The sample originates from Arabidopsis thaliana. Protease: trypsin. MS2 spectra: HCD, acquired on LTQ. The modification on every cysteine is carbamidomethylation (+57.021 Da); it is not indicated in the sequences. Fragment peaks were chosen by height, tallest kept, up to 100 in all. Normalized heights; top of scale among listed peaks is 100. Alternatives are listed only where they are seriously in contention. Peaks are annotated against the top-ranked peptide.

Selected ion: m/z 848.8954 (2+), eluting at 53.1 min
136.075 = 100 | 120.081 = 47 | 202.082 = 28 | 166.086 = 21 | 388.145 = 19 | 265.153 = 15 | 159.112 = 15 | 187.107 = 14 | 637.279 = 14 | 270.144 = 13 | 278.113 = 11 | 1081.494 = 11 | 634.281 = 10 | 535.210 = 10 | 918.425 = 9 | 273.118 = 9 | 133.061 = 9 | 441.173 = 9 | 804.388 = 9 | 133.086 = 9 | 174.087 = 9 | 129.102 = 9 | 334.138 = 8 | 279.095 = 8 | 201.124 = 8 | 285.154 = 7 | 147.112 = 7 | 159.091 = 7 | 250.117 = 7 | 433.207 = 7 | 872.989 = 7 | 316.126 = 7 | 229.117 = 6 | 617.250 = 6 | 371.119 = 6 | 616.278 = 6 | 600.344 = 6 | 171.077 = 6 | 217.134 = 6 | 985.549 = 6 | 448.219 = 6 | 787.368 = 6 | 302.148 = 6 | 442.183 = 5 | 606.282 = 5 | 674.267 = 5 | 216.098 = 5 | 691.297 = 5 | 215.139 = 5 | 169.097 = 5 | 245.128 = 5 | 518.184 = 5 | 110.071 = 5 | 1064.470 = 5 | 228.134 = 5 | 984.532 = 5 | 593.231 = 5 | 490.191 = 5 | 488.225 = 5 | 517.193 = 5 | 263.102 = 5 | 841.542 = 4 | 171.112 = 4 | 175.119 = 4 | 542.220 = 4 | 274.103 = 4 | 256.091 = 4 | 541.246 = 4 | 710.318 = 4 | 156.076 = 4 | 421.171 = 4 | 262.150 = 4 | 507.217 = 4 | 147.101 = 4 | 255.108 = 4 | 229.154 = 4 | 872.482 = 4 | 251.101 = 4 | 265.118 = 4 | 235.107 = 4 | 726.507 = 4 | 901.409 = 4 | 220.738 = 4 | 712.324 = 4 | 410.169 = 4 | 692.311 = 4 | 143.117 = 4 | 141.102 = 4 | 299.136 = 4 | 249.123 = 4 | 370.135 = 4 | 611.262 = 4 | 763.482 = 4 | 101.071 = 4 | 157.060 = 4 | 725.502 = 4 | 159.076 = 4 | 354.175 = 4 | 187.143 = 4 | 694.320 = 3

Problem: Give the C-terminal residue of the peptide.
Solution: F, phenylalanine.

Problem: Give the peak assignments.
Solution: y(1) (166.086) | y(2) (265.153) | b(2) (202.082) | b(3) (273.118) | b(4) (388.145) | b(5) (535.210) | b(6) (634.281) | b(7) (691.297) | b(8) (804.388) | b(9) (918.425) | b(10) (1081.494) | b(3)-H2O (255.108) | b(3)-NH3 (256.091) | b(4)-H2O (370.135) | b(4)-NH3 (371.119) | b(5)-NH3 (518.184) | b(6)-NH3 (617.250) | b(9)-NH3 (901.409) | b(10)-NH3 (1064.470) | a(2) (174.087) | a(5) (507.217) | a(6) (606.282) | int GI-CO (143.117) | int SA (159.076) | int SV-CO (159.112) | int SV-H2O (169.097) | int GI (171.112) | int SV (187.107) | int IN (228.134) | int DF-CO (235.107) | int NY-CO (250.117) | int DF (263.102) | int YT (265.118) | int SAD (274.103) | int NY (278.113) | int GIN (285.154) | int ADF (334.138) | int SADF (421.171) | int ADFV (433.207) | int NYY (441.173) | int GINY (448.219) | int NYYT (542.220) | imm. F (120.081) | imm. Y (136.075)

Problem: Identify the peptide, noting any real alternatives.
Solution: NSADFVGINYYTSVF, almost certain

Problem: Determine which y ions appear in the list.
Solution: y1 and y2.

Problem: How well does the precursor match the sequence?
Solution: Against the calculated m/z of 848.8963, the error is -1.1 ppm.

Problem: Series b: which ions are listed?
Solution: b2, b3, b4, b5, b6, b7, b8, b9 and b10.